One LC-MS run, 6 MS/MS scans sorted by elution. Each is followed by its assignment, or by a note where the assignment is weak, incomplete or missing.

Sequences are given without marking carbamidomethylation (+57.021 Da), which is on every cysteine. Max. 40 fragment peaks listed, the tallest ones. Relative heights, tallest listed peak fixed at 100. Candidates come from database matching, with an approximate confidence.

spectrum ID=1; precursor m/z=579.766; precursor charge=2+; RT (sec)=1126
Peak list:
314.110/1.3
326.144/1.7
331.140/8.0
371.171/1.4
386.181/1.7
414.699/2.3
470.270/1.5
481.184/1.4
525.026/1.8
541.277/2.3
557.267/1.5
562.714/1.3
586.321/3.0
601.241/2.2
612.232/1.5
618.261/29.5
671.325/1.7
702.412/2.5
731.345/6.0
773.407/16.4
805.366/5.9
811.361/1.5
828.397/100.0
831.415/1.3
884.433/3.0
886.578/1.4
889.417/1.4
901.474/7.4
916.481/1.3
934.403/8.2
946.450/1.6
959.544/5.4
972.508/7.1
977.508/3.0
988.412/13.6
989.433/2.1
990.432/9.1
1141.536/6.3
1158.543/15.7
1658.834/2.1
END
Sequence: GLCPLPECGR
P(correct): 90%
Modified residues: only the fixed ones; Protein: C2H2-type domain-containing protein (PDIGIT_LOCUS8767, A0A9W4UIM2); Order not shown by the fragments: G1-C3, P6-R10
Identified fragments:
- y5, 618.261
- y6, 731.345
- y7, 828.397
- y7^2, 414.699
- b3, 331.140
- b5, 541.277
- y5-17, 601.241
- int LCP, 371.171

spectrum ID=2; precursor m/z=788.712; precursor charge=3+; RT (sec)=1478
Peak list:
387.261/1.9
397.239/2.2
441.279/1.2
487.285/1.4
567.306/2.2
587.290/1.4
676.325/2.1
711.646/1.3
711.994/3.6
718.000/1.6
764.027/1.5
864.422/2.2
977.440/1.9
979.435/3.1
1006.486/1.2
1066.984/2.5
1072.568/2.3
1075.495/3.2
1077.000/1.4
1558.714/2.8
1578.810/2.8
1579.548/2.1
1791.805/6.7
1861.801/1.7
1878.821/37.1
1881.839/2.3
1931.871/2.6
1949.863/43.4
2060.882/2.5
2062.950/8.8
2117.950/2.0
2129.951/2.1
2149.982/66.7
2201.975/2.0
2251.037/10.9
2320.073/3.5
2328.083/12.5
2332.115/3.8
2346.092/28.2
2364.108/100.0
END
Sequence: LTSIASYNHLGNNDGMNLSSQK
P(correct): 90%
Modified residues: none; Protein: inositol-3-phosphate synthase (PDIGIT_LOCUS14147, A0A9W4USD0); Order not shown by the fragments: Y7-N13, G15-K22
Identified fragments:
- y8, 864.422
- y9, 979.435
- y16, 1791.805
- y17, 1878.821
- y18, 1949.863
- y19, 2062.950
- y20, 2149.982
- y20^2, 1075.495
- y21, 2251.037
- y17-17, 1861.801
- y18-18, 1931.871
- y20-17^2, 1066.984
- b4-18, 397.239
- prec, 2364.108

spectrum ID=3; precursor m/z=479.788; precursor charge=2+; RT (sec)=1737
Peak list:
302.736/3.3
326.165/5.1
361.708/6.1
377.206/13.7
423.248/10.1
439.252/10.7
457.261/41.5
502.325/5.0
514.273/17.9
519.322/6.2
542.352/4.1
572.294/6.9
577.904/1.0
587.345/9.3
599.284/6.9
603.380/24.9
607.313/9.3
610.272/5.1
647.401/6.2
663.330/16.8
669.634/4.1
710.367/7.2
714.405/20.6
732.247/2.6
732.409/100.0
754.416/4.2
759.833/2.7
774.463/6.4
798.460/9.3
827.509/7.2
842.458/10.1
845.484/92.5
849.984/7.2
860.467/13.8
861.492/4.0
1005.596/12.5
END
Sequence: LLETILEK
P(correct): 90%
Modified residues: none; Order not shown by the fragments: I5-K8
Identified fragments:
- y4, 502.325
- y5, 603.380
- y6, 732.409
- y7, 845.484
- y7^2, 423.248
- b4, 457.261
- y6-18, 714.405
- b4-18, 439.252

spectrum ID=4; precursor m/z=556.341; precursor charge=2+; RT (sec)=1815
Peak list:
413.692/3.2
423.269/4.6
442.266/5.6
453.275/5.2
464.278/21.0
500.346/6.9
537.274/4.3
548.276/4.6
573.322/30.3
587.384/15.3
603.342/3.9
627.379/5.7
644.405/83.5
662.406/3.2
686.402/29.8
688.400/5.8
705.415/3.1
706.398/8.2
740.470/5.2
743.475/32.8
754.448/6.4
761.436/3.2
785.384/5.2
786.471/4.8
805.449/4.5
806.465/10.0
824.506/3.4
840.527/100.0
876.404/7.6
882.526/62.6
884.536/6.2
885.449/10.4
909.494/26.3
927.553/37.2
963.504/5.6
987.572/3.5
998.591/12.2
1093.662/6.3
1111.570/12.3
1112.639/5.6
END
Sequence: LASPVGSIVLR
P(correct): 99%
Modified residues: none; Protein: Peptidase S9 prolyl oligopeptidase catalytic domain-containing protein (PDIGIT_LOCUS3999, A0A9W4XMY8); Order not shown by the fragments: I8-R11
Identified fragments:
- y4, 500.346
- y5, 587.384
- y6, 644.405
- y7, 743.475
- y8, 840.527
- y9, 927.553
- y9^2, 464.278
- y10, 998.591
- y6-17, 627.379
- b9-18, 806.465

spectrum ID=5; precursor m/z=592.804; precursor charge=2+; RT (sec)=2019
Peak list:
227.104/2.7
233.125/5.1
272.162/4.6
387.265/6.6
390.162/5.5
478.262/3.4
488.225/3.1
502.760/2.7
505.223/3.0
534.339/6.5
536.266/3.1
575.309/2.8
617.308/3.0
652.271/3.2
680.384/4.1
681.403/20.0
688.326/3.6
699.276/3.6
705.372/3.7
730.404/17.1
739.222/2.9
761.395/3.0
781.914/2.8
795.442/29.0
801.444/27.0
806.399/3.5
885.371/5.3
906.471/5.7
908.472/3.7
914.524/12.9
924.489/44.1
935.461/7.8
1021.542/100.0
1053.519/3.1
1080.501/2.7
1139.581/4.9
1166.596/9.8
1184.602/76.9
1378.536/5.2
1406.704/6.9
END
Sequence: YPENFFVLR
P(correct): 99%
Modified residues: none; Protein: Serine/threonine-protein phosphatase (PDIGIT_LOCUS7525, A0A9W4UEF1); Order not shown by the fragments: V7-R9
Identified fragments:
- y3, 387.265
- y4, 534.339
- y5, 681.403
- y6, 795.442
- y7, 924.489
- y8, 1021.542
- b3, 390.162
- y7-18, 906.471
- y8-17^2, 502.760
- a2, 233.125
- prec, 1184.602

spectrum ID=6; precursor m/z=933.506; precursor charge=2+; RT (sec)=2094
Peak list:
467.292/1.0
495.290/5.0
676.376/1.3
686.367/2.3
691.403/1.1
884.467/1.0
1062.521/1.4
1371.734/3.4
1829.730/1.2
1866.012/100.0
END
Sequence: VPAGGIPVLGSQNPGLSFR
P(correct): 60%
Identified fragments:
- y6, 676.376
- y10, 1062.521
- y13, 1371.734
- y13^2, 686.367
- b6, 495.290
- b8, 691.403
- a6, 467.292
- prec, 1866.012

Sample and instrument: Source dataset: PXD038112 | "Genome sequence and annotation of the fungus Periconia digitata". This one is from Periconia digitata. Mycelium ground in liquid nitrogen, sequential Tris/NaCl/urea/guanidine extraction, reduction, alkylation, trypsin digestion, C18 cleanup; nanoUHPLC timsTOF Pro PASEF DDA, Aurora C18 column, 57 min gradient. Experimental condition: strain: Y3 (CNCM I-4278); material: mycelium. The proteins had been digested by trypsin. The spectra were recorded on timsTOF Pro.